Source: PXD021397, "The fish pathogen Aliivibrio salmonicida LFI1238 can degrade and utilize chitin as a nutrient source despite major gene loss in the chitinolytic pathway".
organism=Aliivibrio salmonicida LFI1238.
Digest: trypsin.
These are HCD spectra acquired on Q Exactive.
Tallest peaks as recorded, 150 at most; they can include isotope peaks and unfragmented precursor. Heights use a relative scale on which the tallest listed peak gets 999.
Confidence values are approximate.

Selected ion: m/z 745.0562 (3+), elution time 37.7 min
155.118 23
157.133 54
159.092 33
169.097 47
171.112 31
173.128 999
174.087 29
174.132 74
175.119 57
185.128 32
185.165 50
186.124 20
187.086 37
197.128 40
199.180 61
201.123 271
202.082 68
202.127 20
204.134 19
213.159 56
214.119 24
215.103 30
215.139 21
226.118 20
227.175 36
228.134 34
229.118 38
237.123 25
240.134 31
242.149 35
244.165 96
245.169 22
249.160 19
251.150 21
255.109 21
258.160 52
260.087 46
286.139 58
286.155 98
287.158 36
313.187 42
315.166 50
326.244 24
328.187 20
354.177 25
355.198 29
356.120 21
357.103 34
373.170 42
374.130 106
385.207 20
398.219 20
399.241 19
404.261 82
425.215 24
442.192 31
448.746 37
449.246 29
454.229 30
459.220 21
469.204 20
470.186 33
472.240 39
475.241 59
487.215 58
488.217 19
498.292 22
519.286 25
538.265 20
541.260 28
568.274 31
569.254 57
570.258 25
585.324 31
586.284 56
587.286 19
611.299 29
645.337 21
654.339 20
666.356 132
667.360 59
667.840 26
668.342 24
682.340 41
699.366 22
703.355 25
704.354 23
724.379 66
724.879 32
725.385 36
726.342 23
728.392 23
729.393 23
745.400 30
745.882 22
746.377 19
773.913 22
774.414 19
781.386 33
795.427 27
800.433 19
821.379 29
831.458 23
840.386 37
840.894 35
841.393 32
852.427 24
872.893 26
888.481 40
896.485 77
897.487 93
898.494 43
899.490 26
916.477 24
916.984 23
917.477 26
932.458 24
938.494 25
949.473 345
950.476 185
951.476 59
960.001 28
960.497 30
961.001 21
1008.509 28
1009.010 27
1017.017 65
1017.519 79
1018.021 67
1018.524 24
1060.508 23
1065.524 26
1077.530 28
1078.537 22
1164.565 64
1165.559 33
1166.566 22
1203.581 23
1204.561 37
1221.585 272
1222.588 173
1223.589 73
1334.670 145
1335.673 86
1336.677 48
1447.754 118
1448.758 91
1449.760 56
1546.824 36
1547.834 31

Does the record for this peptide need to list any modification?
Nope.

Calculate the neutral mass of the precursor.
With 1.00728 as the proton mass, (m/z − 1.00728) × 3 = 2232.147 Da.

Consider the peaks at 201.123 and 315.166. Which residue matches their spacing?
The spacing of 114.043 matches asparagine (N), whose residue mass is 114.043.

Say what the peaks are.
173.128 a2, 949.473 y8, 1221.585 y11, 201.123 b2, 950.476 y8 M+1, 1222.588 y11 M+1, 1334.670 y12, 666.356 y5, 1447.754 y13, 374.130 int(NSGD), 1448.758 y13 M+1, 1335.673 y12 M+1, 404.261 y3, 1017.519 y19(2+) M+1, 174.132 a2 M+1, 1223.589 y11 M+2, 202.082 int(NS), 1018.021 y19(2+) M+2, 724.379 y13(2+), 1017.017 y19(2+), 1164.565 y10, 199.180 int(LL-CO), 667.360 y5 M+1, 475.241 y8(2+), 951.476 y8 M+2, 286.139 int(GDL), 1449.760 y13 M+2, 213.159 int(LV), 185.165 int(LV-CO), 315.166 b3, 1336.677 y12 M+2, 169.097 int(PA), 260.087 int(SGD), 373.170 int(SGDL), 229.118 int(DL), 1204.561 y11-NH3, 1546.824 y14, 227.175 int(LL), 725.385 y13(2+) M+2, 1165.559 y10 M+1, 781.386 y6, 724.879 y13(2+) M+1, 442.192 b5-NH3, 171.112 int(LG), 1547.834 y14 M+1, 960.497 y18(2+) M+1, 611.299 y11(2+), 174.087 int(NS-CO), 960.001 y18(2+), 1077.530 y9, 1008.509 y19-NH3(2+), 1009.010 y19-NH3(2+) M+1, 667.840 y12(2+), 519.286 y4, 668.342 y12(2+) M+1, 214.119 int(VN), 1018.524 y19(2+) M+3, 852.427 y7, 916.477 y17(2+), 326.244 int(LVL), 916.984 y17(2+) M+1, 1203.581 y11-H2O, 1060.508 y9-NH3, 773.913 y14(2+), 1078.537 y9 M+1, 1166.566 y10 M+2, 961.001 y18(2+) M+2, 459.220 b5, 385.207 int(GDLV), 186.124 int(VN-CO), 226.118 int(QP), 202.127 b2 M+1, 328.187 int(DLV), 774.414 y14(2+) M+1

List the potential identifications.
TVNSGDLVLLGSQPADFDRTK (99%)

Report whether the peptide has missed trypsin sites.
Total missed: 1 (after R19).

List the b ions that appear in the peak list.
b2, b3 and b5.

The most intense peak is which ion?
m/z 173.128 is assigned as a2, that is, the first 2 residues (TV), charge 1+, minus CO.